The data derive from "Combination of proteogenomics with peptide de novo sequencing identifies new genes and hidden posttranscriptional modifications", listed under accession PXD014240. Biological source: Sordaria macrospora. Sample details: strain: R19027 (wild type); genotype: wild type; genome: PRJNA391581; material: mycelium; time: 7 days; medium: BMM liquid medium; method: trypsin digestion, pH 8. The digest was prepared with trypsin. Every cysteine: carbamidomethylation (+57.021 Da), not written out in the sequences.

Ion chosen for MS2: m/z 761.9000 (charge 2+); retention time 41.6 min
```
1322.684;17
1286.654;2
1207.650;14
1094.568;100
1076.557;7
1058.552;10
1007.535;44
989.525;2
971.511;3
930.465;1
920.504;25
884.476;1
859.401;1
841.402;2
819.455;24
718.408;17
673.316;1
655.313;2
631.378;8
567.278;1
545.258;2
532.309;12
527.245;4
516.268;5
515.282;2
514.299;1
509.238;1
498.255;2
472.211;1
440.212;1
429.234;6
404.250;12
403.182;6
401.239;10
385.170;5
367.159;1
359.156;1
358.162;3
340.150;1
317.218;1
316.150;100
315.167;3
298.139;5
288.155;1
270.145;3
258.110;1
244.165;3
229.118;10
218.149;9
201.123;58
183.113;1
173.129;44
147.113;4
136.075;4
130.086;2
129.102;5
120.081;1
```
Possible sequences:
  SLDISSTTSVQSVAK [confident]
Modified residues: none
Elemental formula: C63H111N17O26
Mass error: -2.1 ppm
Explained intensity: 91%
Bonds covered: 13 of 14
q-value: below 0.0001
Source protein: Mannan endo-1,6-alpha-mannosidase (SMACR_01656, A0A8S8ZC70)
Location: 24-38
Species: Sordaria macrospora
Residues the ladder does not order: S1-L2
Peak identities: y1+ at 147.113, y2+ at 218.149, y3+ at 317.218, y4+ at 404.250, y5+ at 532.309, y6+ at 631.378, y7+ at 718.408, y8+ at 819.455, y9+ at 920.504, y10+ at 1007.535, y11+ at 1094.568, y12+ at 1207.650, y13+ at 1322.684, b2+ at 201.123, b3+ at 316.150, b4+ at 429.234, b5+ at 516.268, y1-H2O+ at 129.102, y1-NH3+ at 130.086, y5-H2O+ at 514.299, y5-NH3+ at 515.282, y10-H2O+ at 989.525, y11-H2O+ at 1076.557, b2-H2O+ at 183.113, b3-H2O+ at 298.139, b5-H2O+ at 498.255, a2+ at 173.129, a3+ at 288.155, a4+ at 401.239, int(LD) at 229.118, int(SVQ) at 315.167, int(DISS) at 403.182